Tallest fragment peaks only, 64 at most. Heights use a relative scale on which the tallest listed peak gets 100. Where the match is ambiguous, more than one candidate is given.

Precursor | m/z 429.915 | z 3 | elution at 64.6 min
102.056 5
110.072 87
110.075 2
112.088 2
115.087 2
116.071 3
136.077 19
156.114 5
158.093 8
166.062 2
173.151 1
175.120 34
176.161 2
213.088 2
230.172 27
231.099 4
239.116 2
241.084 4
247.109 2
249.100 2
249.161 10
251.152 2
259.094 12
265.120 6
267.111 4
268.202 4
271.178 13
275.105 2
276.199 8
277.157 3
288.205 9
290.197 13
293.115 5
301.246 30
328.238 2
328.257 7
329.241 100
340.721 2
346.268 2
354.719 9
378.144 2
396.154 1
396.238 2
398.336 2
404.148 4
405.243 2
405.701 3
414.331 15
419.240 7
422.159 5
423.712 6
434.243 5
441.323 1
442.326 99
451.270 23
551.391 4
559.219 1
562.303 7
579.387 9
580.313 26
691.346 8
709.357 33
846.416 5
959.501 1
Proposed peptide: [TMT6plex]-VIHEEYIR
Chance of being right: 99%
Elemental formula: C56[13C]4H95N14[15N]O16
Calculated monoisotopic mass: 1286.7186 Da
Share of listed intensity explained: 92%
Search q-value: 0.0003
From protein: DUF881 domain-containing protein (Dhaf_0147, B8FZD2)
Protein positions: 121-128
Measured neutral mass: 1286.723 Da
Peptide ends: one end was not made by the enzyme
Labelled peaks:
175.12,y1 +R
288.21,y2 +I
451.27,y3 +Y
580.31,y4 +E
709.36,y5 +E
846.42,y6 +H
423.71,y6 2+
959.50,y7 +I
329.24,b1 +[TMT6plex]-V
442.33,b2 +I
579.39,b3 +H
290.20,b3 2+
354.72,b4 2+ +E
419.24,b5 2+ +E
158.09,y1-NH3
271.18,y2-NH3
434.24,y3-NH3
562.30,y4-H2O
691.35,y5-H2O
301.25,a1
414.33,a2
551.39,a3
231.10,int EE-CO
239.12,int HE-CO
241.08,int EE-H2O
249.10,int HE-H2O
249.16,int YI-CO
251.15,int IH
259.09,int EE
265.12,int EY-CO
267.11,int HE
275.11,int EY-H2O
277.16,int YI
293.12,int EY
378.14,int HEE-H2O
396.15,int HEE
404.15,int EEY-H2O
422.16,int EEY
559.22,int HEEY
102.06,immonium E
110.07,immonium H
112.09,immonium R-NH3
136.08,immonium Y
230.17,cleaved tag

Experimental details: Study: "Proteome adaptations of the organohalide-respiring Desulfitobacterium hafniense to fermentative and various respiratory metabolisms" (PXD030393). The sample was taken from Desulfitobacterium hafniense DCB-2. Sample conditions: strain: DCB-2; material: cells; extract: OFF-Gel peptide fraction; fraction: 05. The proteins had been digested by trypsin. Fragment spectra were generated by HCD and measured on Orbitrap Fusion Lumos.